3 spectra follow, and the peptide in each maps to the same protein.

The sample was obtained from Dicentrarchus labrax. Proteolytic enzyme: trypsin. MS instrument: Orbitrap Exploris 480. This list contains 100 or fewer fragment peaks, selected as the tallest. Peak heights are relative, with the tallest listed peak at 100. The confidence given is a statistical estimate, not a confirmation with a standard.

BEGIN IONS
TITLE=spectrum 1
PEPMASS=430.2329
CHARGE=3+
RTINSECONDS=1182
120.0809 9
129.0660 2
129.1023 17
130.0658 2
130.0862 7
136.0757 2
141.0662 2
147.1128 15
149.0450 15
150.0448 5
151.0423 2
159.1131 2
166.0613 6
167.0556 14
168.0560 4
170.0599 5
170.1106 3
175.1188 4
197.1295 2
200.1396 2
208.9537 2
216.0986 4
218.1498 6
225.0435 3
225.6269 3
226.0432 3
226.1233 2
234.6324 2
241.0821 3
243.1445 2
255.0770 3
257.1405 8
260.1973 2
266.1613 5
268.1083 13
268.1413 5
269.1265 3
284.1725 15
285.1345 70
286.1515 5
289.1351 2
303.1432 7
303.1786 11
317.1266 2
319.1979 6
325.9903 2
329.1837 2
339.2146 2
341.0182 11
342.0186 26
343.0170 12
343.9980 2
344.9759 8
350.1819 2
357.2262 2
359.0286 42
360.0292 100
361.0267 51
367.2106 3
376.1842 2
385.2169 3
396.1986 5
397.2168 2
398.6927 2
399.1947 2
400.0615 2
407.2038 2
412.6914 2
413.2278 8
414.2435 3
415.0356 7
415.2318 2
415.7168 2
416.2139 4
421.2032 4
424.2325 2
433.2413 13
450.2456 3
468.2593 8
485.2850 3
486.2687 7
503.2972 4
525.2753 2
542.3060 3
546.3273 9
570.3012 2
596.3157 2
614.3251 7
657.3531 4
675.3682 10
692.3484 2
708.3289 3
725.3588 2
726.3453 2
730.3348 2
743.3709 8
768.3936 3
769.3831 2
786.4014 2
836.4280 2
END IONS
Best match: ERVTQELNTAK (prob. 99%)
Annotated peaks: 129.1023: y1-H2O, 130.0862: y1-NH3, 147.1128: y1, 200.1396: y2-H2O, 218.1498: y2, 234.6324: b4-H2O^2, 268.1413: b2-H2O, 269.1265: b2-NH3, 286.1515: b2, 319.1979: y3, 329.1837: y6-H2O^2, 357.2262: a3, 367.2106: b3-H2O, 385.2169: b3, 415.2318: y4-H2O, 416.2139: y4-NH3, 424.2325: precursor-H2O^3, 433.2413: y4, 468.2593: b4-H2O, 486.2687: b4, 546.3273: y5, 596.3157: b5-H2O, 614.3251: b5, 657.3531: y6-H2O, 675.3682: y6, 725.3588: b6-H2O, 726.3453: b6-NH3, 743.3709: b6, 786.4014: y7-NH3

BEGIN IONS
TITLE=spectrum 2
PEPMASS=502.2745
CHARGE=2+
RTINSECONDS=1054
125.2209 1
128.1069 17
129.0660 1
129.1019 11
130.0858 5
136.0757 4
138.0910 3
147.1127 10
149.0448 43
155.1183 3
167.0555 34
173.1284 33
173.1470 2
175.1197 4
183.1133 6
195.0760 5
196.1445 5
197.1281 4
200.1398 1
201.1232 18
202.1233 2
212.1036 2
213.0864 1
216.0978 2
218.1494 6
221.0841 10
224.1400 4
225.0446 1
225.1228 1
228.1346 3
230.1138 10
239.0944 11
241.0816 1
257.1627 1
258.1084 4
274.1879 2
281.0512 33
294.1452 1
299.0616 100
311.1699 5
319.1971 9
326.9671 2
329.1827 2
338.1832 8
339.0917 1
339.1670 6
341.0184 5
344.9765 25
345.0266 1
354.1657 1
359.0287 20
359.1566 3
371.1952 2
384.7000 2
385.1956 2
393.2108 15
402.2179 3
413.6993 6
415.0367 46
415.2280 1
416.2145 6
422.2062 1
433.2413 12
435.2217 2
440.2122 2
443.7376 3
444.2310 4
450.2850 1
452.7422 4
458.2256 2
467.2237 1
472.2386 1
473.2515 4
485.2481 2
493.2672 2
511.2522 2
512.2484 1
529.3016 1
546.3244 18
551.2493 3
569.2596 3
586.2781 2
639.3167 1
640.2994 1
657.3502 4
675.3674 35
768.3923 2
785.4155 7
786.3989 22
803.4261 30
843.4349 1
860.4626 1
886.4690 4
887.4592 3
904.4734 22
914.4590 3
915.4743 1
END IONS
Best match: VTQELNTAK (prob. 99%)
Annotated peaks: 129.1019: y1-H2O, 130.0858: y1-NH3, 147.1127: y1, 173.1284: a2, 183.1133: b2-H2O, 200.1398: y2-H2O, 201.1232: b2, 218.1494: y2, 311.1699: b3-H2O, 319.1971: y3, 329.1827: b3, 338.1832: y6^2, 359.1566: int TQE, 371.1952: int QEL, 393.2108: y7-H2O^2, 402.2179: y7^2, 415.2280: y4-H2O, 416.2145: y4-NH3, 433.2413: y4, 440.2122: b4-H2O, 443.7376: y8-H2O^2, 444.2310: y8-NH3^2, 452.7422: y8^2, 458.2256: b4, 472.2386: int TQEL, 493.2672: precursor-H2O^2, 529.3016: y5-NH3, 546.3244: y5, 657.3502: y6-H2O, 675.3674: y6, 768.3923: b7-H2O, 785.4155: y7-H2O, 786.3989: b7, 803.4261: y7, 886.4690: y8-H2O, 904.4734: y8

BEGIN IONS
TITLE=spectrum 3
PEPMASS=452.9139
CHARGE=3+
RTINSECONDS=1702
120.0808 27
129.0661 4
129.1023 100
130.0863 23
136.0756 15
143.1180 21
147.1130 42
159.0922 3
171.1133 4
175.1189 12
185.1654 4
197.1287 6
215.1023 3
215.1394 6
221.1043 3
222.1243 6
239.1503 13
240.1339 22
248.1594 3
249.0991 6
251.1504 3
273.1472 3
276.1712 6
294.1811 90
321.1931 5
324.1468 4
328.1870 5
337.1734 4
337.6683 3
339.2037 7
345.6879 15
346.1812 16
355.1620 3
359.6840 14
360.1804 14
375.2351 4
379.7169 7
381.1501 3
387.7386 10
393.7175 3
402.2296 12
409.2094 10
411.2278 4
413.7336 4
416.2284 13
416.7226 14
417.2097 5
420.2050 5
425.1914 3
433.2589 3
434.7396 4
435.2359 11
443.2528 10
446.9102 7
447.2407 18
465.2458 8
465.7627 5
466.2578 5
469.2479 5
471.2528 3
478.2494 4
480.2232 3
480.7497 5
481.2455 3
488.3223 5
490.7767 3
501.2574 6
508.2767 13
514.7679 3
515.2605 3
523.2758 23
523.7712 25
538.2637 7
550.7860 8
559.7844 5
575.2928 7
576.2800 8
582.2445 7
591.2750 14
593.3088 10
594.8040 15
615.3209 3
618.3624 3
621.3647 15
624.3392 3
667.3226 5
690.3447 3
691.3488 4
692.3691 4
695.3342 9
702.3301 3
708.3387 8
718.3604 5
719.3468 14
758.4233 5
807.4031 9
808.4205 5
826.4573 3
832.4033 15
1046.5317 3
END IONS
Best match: QKVDQHLVDFK (prob. 99%)
Annotated peaks: 120.0808: b2-H2O^2, 129.1023: y1-H2O, 130.0863: y1-NH3, 147.1130: y1, 215.1023: int VD, 239.1503: b2-H2O, 240.1339: b2-NH3, 251.1504: int HL, 276.1712: y2-H2O, 294.1811: y2, 328.1870: int LVD, 339.2037: b3-NH3, 359.6840: b6-H2O^2, 360.1804: b6-NH3^2, 379.7169: y6^2, 381.1501: int DQH, 409.2094: y3, 416.2284: b7-H2O^2, 416.7226: b7-NH3^2, 434.7396: y7-H2O^2, 435.2359: y7-NH3^2, 446.9102: precursor-H2O^3, 447.2407: precursor-NH3^3, 465.2458: int HLVD, 465.7627: b8-H2O^2, 466.2578: b8-NH3^2, 471.2528: b4, 480.2232: int VDQH, 501.2574: y8^2, 508.2767: y4, 523.2758: b9-H2O^2, 523.7712: b9-NH3^2, 550.7860: y9^2, 621.3647: y5, 718.3604: b6-H2O, 719.3468: b6-NH3, 758.4233: y6, 1046.5317: b9-NH3

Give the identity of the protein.
Apolipoprotein A-IV (A0A8C4DD04).

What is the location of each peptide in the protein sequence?
ERVTQELNTAK (136-146), VTQELNTAK (138-146), QKVDQHLVDFK (218-228).

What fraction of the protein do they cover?
In residues: 22 of 286, or 8%.